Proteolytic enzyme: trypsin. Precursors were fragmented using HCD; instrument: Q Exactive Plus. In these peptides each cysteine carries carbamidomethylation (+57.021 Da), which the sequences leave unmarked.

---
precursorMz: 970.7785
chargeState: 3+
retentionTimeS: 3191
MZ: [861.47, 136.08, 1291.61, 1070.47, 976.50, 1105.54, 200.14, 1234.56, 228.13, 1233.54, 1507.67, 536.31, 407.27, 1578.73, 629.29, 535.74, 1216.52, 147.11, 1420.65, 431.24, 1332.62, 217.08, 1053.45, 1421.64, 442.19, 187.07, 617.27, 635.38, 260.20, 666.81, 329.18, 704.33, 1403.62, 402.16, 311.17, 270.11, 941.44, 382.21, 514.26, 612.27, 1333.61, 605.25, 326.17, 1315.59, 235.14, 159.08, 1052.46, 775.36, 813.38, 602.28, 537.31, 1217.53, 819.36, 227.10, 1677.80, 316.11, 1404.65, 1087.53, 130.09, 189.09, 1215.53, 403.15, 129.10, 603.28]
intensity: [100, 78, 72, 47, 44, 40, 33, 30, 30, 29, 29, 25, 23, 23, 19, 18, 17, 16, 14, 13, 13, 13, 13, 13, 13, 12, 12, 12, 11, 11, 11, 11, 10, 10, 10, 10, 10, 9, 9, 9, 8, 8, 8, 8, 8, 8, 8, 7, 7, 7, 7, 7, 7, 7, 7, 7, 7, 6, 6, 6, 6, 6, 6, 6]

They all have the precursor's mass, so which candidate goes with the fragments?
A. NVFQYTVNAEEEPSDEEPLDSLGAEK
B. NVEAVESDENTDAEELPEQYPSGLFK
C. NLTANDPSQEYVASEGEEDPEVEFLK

Option: C; peptide: NLTANDPSQEYVASEGEEDPEVEFLK. Matches (b and y ions) = 1 for A, 2 for B and 25 for C.

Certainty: 99%
Matched peaks:
ion	m/z
y1-H2O	129.10
y1-NH3	130.09
Imm-Y	136.08
y1	147.11
int AS	159.08
int EG	187.07
int SE-CO	189.09
a2	200.14
int SE	217.08
int PE	227.10
b2	228.13
y2	260.20
b3-H2O	311.17
int EGE	316.11
int PEV	326.17
b3	329.18
b4-H2O	382.21
int TAND	402.16
int SEGE	403.15
y3	407.27
y7^2	431.24
int PSQE	442.19
b5	514.26
y4	536.31
int PEVEF	602.28
int PSQEY	605.25
b6-NH3	612.27
b6	629.29
y5	635.38
int PSQEYV	704.33
b8	813.38
y7	861.47
b9	941.44
y8	976.50
b10-H2O	1052.46
b10-NH3	1053.45
b10	1070.47
y9-H2O	1087.53
y9	1105.54
b11-H2O	1215.53
b11-NH3	1216.52
y10-NH3	1217.53
b11	1233.54
y10	1234.56
y11	1291.61
b12-NH3	1315.59
b12	1332.62
y24-NH3^2	1333.61
b13	1403.62
y12	1420.65
y13	1507.67
y14	1578.73
y15	1677.80